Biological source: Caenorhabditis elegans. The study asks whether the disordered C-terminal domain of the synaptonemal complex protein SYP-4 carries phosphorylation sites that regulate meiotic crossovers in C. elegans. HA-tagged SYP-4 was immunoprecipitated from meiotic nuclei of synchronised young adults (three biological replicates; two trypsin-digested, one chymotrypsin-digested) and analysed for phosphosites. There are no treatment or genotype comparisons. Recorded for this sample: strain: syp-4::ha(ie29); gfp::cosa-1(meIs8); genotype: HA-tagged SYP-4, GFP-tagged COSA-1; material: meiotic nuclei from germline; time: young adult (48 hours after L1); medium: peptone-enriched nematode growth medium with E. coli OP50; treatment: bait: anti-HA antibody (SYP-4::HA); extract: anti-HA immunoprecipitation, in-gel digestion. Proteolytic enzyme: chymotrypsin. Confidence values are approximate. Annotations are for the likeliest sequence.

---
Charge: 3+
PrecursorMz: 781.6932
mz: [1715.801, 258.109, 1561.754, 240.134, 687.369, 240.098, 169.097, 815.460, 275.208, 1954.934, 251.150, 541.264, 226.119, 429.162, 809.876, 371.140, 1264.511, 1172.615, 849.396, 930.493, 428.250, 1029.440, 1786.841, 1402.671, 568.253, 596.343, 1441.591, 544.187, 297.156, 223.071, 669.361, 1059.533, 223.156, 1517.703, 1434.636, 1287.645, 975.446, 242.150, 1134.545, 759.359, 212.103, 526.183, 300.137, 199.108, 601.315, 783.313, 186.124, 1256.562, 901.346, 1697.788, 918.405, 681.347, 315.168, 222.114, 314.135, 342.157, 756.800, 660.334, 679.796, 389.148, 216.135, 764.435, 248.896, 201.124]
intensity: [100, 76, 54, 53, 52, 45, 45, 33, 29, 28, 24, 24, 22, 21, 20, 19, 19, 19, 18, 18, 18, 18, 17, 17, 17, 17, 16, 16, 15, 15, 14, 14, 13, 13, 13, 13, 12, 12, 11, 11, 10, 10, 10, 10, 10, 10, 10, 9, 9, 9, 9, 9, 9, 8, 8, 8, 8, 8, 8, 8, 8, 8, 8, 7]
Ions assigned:
275.21 y2
687.37 y6
815.46 y7
930.49 y8
1059.53 y9
1172.62 y10
1287.65 y11
1402.67 y12
1517.70 y13
759.36 y13 2+
809.88 y14 2+
1715.80 y15
1786.84 y16
1954.93 y18
258.11 b2
389.15 b3
669.36 y6-H2O
1697.79 y15-H2O
849.40 y15-H2O 2+
240.10 b2-H2O
371.14 b3-H2O
169.10 internal-PA
199.11 internal-PT
240.13 internal-PAA
300.14 internal-MPA
314.14 internal-PTD
315.17 internal-ADK
429.16 internal-PTDD
541.26 internal-PEADK
544.19 internal-PTDDD
Putative IDs:
#1 EQMPAAPTDDDLEDKPEADKK (prob. 99%)
Molecular formula: C97H155N25O40S | Monoisotopic mass: 2342.0584 Da | From protein: Pleiotropic regulator 1 (plrg-1, G5EEL2) | Protein positions: 10-30 | Protein's organism: Caenorhabditis elegans | Neutral mass: 2342.058 Da | Peptide ends: one end was not made by the enzyme